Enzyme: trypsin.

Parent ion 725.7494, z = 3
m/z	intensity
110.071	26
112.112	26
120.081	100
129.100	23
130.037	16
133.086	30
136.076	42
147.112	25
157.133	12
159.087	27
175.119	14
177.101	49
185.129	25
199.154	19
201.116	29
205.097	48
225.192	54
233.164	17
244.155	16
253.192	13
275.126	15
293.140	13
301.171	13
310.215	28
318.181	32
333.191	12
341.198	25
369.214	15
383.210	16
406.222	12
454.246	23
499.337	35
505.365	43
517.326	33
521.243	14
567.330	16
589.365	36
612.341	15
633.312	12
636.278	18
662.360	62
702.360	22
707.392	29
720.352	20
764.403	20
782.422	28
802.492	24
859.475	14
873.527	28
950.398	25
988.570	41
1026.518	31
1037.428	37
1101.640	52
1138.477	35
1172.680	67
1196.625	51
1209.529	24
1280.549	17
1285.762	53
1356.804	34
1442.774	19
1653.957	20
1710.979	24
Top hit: GFLFGPSLALAIDAGFVPVRK (confident)
Matched intensity: 37%
Measured neutral mass: 2174.226 Da
Stretches of unproven order: G1-F2, P6-L8, G15-V17, P18-R20
Peak labels: 120.081 -> F immonium; 129.100 -> y1-H2O; 147.112 -> y1; 177.101 -> a2; 205.097 -> b2; 318.181 -> b3; 369.214 -> int(PSLA); 499.337 -> y4; 802.492 -> y7; 873.527 -> y8; 988.570 -> y9; 1101.640 -> y10; 1172.680 -> y11; 1285.762 -> y12; 1356.804 -> y13; 1653.957 -> y16; 1710.979 -> y17